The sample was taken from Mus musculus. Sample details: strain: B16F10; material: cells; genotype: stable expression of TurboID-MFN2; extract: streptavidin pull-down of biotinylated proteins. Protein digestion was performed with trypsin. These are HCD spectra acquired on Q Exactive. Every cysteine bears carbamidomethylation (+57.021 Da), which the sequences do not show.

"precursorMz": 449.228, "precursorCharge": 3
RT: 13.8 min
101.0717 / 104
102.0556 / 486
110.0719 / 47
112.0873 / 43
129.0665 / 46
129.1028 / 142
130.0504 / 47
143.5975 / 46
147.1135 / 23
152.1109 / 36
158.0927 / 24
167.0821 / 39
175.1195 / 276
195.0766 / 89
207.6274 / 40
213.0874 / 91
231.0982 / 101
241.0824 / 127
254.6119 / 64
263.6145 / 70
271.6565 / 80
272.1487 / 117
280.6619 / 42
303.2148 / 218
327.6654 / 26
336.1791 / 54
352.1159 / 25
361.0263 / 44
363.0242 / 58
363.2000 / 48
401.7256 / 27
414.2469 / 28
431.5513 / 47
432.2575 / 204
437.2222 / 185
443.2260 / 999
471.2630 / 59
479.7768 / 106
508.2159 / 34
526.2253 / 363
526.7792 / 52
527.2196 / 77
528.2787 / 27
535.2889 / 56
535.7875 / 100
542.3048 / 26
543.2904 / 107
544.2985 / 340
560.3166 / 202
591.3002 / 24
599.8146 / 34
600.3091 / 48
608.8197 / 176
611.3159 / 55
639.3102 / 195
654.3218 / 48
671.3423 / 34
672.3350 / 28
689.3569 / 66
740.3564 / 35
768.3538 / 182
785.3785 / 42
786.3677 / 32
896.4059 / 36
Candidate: EEERLEQEKR (very high)
Modifications: none
Backbone bonds with an ion: 9 of 9
Protein's organism: Mus musculus
Order not shown by the fragments: none
Explained peaks: 443.2260 [precursor-H2O^3+] | 102.0556 [a1] | 526.2253 [b4-H2O] | 544.2985 [y8^2+] | 175.1195 [y1] | 303.2148 [y2] | 432.2575 [y3] | 560.3166 [y4] | 639.3102 [b5-H2O] | 768.3538 [b6-H2O] | 608.8197 [y9^2+] | 241.0824 [b2-H2O] | 272.1487 [y4-NH3^2+] | 543.2904 [y4-NH3] | 479.7768 [y7^2+] | 101.0717 [imm. Q] | 231.0982 [a2] | 535.7875 [y8-NH3^2+] | 271.6565 [y4-H2O^2+] | 263.6145 [b4-H2O^2+] | 689.3569 [y5] | 471.2630 [y7-NH3^2+] | 535.2889 [y8-H2O^2+] | 336.1791 [y5-H2O^2+] | 600.3091 [y9-NH3^2+] | 363.2000 [y8^3+] | 143.5975 [y2-NH3^2+] | 112.0873 [imm. R-NH3] | 280.6619 [y4^2+] | 207.6274 [y3-H2O^2+] | 152.1109 [y2^2+] | 896.4059 [b7-H2O] | 599.8146 [y9-H2O^2+] | 671.3423 [y5-H2O] | 786.3677 [b6] | 672.3350 [y5-NH3] | 414.2469 [y3-H2O] | 528.2787 [int. EERL] | 401.7256 [y6^2+] | 542.3048 [y4-H2O] | 158.0927 [y1-NH3]